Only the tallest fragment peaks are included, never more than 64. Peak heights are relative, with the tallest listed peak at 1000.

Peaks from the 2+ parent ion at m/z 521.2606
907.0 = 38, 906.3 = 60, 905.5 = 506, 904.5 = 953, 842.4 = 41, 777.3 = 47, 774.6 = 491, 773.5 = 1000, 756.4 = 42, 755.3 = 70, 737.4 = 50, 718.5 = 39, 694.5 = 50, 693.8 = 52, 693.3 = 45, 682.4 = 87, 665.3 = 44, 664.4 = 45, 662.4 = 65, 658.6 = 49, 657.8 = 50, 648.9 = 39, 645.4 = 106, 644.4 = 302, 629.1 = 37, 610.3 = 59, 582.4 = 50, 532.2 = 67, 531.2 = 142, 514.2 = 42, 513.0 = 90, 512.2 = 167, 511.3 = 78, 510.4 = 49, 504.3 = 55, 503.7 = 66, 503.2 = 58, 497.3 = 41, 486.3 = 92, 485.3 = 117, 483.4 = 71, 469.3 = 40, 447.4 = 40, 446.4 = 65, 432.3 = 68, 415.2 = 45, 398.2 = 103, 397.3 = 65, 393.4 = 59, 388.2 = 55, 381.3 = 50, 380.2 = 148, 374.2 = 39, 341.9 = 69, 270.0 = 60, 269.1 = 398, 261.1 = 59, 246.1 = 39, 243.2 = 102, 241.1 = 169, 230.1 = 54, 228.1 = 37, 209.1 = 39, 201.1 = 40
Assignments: [(432.3, "y3"), (531.2, "y4"), (644.4, "y5"), (773.5, "y6"), (904.5, "y7"), (269.1, "b2"), (398.2, "b3"), (511.3, "b4"), (610.3, "b5"), (415.2, "y3-NH3"), (514.2, "y4-NH3"), (380.2, "b3-H2O"), (241.1, "a2"), (512.2, "p-H2O++"), (381.3, "b3-H2O iso1"), (532.2, "y4 iso1"), (645.4, "y5 iso1"), (774.6, "y6 iso1"), (905.5, "y7 iso1")]
Sequence: HMEIVQER
Chance of being right: 0.99
Modifications: none
Calculated monoisotopic mass: 1040.5073 Da
Bonds covered: 5 of 7
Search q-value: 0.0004
Protein: Translation factor GUF1 homolog, chloroplastic (At5g08650, Q9FNM5)
Residues: 428-435
Organism: Arabidopsis thaliana
Precursor neutral mass: 1040.507 Da
Termini: one end was not made by the enzyme

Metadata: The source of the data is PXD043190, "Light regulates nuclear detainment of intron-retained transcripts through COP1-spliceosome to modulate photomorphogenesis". The origin of the sample is Arabidopsis thaliana. Proteolytic enzyme: trypsin. Spectra from Orbitrap Fusion, fragmentation method HCD. The fragment scans are low resolution (about ±0.5 m/z).